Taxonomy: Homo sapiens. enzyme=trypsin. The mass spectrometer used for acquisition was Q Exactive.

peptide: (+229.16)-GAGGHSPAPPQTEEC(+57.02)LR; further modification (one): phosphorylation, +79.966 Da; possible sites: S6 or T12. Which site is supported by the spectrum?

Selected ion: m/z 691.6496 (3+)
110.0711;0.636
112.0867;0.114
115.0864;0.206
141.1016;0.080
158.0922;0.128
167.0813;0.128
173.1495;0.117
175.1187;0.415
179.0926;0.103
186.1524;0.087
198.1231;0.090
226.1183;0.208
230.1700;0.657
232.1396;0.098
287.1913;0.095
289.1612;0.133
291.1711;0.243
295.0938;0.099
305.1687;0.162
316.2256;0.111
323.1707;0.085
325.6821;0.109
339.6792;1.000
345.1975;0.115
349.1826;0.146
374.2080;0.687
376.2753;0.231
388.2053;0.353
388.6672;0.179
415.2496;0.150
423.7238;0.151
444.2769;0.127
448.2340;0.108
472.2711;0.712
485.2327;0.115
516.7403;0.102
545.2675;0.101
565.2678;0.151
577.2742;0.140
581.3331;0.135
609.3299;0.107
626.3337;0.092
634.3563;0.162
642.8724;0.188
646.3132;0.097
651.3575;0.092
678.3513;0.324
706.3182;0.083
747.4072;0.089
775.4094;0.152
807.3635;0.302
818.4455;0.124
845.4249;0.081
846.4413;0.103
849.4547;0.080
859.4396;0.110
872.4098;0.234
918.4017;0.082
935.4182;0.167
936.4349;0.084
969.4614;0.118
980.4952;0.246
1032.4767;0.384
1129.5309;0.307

The site of modification is S6; the peptide is (+229.16)-GAGGHS(+79.97)PAPPQTEEC(+57.02)LR. The fragment evidence, y6+ at 807.3635, y8+ at 1032.4767 and y9+ at 1129.5309, agrees with S6 but not with T12.

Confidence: 0.99
Matched peaks:
110.0711	H immonium
112.0867	R-NH3 immonium
158.0922	y1-NH3+
175.1187	y1+
198.1231	PQ-CO internal
226.1183	PQ internal
230.1700	cleaved tag
287.1913	b1+
305.1687	b5++
323.1707	PPQ internal
339.6792	b6-H3PO4++
388.2053	b7-H3PO4++
388.6672	b6++
415.2496	b3+
423.7238	b8-H3PO4++
444.2769	a4+
448.2340	y3+
472.2711	b4+
516.7403	y8++
565.2678	y9++
577.2742	y4+
581.3331	a5+
609.3299	b5+
678.3513	b6-H3PO4+
706.3182	y5+
775.4094	b7-H3PO4+
807.3635	y6+
846.4413	b8-H3PO4+
918.4017	y7-NH3+
935.4182	y7+
1032.4767	y8+
1129.5309	y9+